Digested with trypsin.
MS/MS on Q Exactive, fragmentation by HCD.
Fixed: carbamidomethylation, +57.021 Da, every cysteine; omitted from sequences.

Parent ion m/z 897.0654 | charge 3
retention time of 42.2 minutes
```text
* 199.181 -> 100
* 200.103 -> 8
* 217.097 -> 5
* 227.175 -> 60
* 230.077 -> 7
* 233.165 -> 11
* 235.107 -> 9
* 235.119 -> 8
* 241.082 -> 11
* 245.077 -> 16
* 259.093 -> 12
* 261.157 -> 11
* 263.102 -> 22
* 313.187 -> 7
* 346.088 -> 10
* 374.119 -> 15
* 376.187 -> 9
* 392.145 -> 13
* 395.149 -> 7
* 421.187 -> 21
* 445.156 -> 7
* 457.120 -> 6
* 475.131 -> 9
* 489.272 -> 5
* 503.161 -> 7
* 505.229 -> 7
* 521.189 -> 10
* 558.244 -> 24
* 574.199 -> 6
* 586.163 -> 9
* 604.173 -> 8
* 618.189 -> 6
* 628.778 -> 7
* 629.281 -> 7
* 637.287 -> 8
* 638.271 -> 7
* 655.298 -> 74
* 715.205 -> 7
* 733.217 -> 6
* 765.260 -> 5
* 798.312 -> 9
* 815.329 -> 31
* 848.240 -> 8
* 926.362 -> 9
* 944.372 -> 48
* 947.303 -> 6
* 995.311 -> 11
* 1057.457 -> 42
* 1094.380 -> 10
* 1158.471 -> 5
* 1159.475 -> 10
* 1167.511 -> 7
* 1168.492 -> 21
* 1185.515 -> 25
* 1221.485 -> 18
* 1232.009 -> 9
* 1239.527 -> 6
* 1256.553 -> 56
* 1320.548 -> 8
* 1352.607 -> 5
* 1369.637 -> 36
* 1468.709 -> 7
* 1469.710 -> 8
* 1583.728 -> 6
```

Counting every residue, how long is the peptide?
22 amino acid residues.

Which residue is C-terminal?
Residue: lysine (K).

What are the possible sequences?
ILFDEEEDDDVLAQIECPHCNK [99%]

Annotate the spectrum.
a2 = 199.181, y5 = 655.298, b2 = 227.175, y10 = 1256.553, y7 = 944.372, y8 = 1057.457, y11 = 1369.637, y6 = 815.329, y9 = 1185.515, y4 = 558.244, internal FD = 263.102, y3 = 421.187, y9-NH3 = 1168.492, b10 = 1221.485, internal DE = 245.077, internal DEE = 374.119, internal FDE = 392.145, internal EE = 259.093, y2 = 261.157, internal EE-H2O = 241.082, internal DDD = 346.088, internal FDEE = 521.189, y7-H2O = 926.362, y20 2+ = 1232.009, internal FD-CO = 235.107, internal EDDD = 475.131, internal LFD = 376.187, b11 = 1320.548, internal PH = 235.119, internal AQ = 200.103, y12 iso1 = 1469.710, internal LFDE = 505.229, y12 = 1468.709, internal DDDV = 445.156, y10 2+ iso1 = 629.281, internal LAQ = 313.187, internal DEEE = 503.161, y10 2+ = 628.778, y9-H2O = 1167.511, y5-NH3 = 638.271, internal CPH = 395.149, y10-NH3 = 1239.527, y13 = 1583.728, y11-NH3 = 1352.607, y19 2+ = 1158.471, b4 = 489.272